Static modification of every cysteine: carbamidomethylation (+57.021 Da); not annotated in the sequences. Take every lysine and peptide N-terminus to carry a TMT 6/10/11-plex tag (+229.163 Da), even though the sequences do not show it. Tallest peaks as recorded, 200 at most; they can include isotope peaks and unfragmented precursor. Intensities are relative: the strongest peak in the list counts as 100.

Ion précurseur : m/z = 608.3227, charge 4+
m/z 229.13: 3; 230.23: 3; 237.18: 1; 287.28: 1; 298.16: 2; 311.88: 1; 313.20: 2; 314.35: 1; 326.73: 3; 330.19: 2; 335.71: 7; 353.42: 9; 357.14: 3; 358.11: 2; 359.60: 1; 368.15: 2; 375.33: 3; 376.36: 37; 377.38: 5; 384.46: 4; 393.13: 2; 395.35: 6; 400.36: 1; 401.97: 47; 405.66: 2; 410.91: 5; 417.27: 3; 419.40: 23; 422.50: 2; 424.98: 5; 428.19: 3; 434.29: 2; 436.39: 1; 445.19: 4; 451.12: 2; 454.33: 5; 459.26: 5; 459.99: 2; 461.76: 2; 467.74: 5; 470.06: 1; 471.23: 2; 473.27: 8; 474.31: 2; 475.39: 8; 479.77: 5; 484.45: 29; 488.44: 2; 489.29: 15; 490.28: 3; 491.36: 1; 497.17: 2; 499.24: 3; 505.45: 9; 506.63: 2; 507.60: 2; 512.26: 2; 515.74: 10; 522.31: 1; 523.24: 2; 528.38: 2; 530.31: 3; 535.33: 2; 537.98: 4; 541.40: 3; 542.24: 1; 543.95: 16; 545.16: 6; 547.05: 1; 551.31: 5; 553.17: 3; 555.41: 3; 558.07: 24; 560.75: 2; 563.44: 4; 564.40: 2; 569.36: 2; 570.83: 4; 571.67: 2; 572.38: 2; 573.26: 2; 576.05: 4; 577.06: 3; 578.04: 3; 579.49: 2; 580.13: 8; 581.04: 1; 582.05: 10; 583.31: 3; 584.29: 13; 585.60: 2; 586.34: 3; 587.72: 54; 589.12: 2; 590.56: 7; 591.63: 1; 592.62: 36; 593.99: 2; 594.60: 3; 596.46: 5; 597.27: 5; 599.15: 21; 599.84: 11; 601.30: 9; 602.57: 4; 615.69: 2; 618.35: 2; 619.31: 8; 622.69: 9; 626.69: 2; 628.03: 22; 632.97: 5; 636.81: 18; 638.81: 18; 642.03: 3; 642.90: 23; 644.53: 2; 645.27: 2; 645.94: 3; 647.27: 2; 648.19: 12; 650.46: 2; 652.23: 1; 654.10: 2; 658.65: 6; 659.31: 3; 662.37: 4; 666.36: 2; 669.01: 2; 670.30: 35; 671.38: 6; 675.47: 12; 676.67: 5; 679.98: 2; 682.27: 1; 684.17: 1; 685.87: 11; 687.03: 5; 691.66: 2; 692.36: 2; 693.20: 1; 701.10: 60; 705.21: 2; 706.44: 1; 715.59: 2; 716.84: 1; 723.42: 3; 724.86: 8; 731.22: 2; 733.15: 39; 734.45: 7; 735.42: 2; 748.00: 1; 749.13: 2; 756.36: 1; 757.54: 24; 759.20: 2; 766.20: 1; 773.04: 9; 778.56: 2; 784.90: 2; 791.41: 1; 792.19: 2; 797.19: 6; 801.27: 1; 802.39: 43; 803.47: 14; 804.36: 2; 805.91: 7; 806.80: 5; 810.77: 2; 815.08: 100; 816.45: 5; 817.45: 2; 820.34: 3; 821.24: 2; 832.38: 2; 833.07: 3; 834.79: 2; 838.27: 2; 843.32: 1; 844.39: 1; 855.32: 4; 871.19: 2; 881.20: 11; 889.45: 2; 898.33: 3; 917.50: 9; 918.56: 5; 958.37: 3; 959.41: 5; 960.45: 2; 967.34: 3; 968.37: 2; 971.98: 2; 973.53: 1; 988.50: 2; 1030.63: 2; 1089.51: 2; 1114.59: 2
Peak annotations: 815.08 b13 2+; 701.10 b11 2+; 401.97 y5 2+; 802.39 y5; 376.36 y1; 670.30 b4; 484.45 b7 2+; 757.54 b12 2+; 558.07 b8 2+; 628.03 b10-H2O 2+; 636.81 b10 2+; 489.29 y2; 803.47 y5 isotope; 881.20 y14 2+; 515.74 y7 2+; 917.50 y6; 601.30 b9 2+; 353.42 y4 2+; 619.31 y3-NH3; 671.38 b4 isotope; 377.38 y1 isotope; 454.33 b2; 918.56 y6 isotope; 490.28 y2 isotope; 967.34 b7; 541.40 b3; 1114.59 b8; 968.37 b7 isotope
Assignment: SHSEPAEFSAQLDPS(-h2o)FIK (75%) or SHSEPAEFSAQLD(-h2o)PSFIK (10%)
Positional isomers that this scan does not fully resolve.
Protein's organism: Mus musculus

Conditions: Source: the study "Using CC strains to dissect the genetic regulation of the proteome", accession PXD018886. Sample source (organism): Mus musculus. Experimental condition: material: liver; strain: Collaborative Cross inbred strains (mixed); mixed: 10 Collaborative Cross mice of both sexes plus pooled reference channel. Proteins were proteolysed with trypsin. Recorded with CID fragmentation (instrument: Orbitrap Fusion Lumos). Fragments were measured at unit resolution, so match them within 0.5 m/z.